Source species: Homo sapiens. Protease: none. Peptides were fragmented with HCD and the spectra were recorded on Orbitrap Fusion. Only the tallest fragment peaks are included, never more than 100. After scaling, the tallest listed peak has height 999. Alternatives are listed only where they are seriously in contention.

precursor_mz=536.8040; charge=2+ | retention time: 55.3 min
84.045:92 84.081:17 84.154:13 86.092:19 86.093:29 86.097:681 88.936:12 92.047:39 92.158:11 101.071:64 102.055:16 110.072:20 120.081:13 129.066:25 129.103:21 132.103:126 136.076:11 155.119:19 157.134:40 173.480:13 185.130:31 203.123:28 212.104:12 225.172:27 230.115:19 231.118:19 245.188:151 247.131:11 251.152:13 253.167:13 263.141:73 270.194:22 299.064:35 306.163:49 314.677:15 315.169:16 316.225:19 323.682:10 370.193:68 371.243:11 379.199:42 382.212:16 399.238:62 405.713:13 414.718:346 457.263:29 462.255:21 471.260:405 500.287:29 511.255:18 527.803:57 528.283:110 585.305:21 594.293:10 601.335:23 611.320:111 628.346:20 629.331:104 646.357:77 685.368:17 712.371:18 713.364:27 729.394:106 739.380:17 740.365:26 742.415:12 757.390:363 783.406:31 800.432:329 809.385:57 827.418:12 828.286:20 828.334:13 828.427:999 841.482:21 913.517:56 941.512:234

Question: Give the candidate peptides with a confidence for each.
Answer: RLEETQALL
Estimated confidence: 99%

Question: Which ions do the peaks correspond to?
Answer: 84.05 (imm. E-H2O), 86.10 (imm. L/I), 101.07 (imm. Q), 102.06 (imm. E), 132.10 (y1), 157.13 (internal-AL-CO), 185.13 (internal-AL), 212.10 (internal-TQ-H2O), 230.12 (internal-TQ), 245.19 (y2), 253.17 (b2-NH3), 270.19 (b2), 306.16 (b5-H2O++), 315.17 (b5++), 316.23 (y3), 370.19 (b6-H2O++), 371.24 (a3), 379.20 (b6++), 382.21 (b3-NH3), 399.24 (b3), 405.71 (b7-H2O++), 414.72 (b7++), 462.26 (b8-H2O++), 471.26 (b8++), 500.29 (a4), 511.26 (b4-NH3), 527.80 (prec-H2O++), 528.28 (b4), 601.34 (a5), 611.32 (b5-H2O), 629.33 (b5), 729.39 (a6), 739.38 (b6-H2O), 740.37 (b6-NH3), 757.39 (b6), 800.43 (a7), 828.43 (b7), 913.52 (a8), 941.51 (b8)